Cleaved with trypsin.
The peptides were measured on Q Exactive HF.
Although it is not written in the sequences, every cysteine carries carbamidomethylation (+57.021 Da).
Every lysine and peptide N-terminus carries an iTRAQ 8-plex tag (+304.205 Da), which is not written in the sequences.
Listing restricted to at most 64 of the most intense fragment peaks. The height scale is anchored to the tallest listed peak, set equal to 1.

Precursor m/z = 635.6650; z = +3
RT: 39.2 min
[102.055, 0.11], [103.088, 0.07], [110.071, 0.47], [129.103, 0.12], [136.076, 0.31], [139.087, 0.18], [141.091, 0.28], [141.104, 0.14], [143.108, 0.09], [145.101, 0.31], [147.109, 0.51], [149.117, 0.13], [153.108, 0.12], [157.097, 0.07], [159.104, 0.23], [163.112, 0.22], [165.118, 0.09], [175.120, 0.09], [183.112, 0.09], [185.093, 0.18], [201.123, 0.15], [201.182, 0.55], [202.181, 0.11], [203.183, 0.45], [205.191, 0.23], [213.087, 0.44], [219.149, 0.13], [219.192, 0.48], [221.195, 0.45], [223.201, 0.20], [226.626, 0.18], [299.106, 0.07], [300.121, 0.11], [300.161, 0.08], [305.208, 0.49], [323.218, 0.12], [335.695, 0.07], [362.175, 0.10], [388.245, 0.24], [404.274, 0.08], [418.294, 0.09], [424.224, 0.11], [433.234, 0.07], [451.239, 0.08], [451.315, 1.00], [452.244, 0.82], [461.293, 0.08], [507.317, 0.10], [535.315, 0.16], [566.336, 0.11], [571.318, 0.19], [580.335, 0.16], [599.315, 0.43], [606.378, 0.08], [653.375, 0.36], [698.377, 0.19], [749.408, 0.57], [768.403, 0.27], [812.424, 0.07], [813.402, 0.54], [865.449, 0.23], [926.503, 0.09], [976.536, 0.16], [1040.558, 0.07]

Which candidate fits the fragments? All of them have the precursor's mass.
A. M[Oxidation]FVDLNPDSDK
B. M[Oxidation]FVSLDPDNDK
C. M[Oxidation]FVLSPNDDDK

Choice A (M[Oxidation]FVDLNPDSDK). A count of matched b and y ions gives 12 for A, 5 for B and 5 for C.

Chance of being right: 99%
Ion assignments: y1 at 451.315 | y2 at 566.336 | y3 at 653.375 | y4 at 768.403 | y5 at 865.449 | y5++ at 433.234 | b1 at 452.244 | b2 at 599.315 | b3 at 698.377 | b4 at 813.402 | b5 at 926.503 | b6 at 1040.558 | y5-H2O++ at 424.224 | b2-CH4SO at 535.315 | b4-CH4SO at 749.408 | b6-CH4SO at 976.536 | a2 at 571.318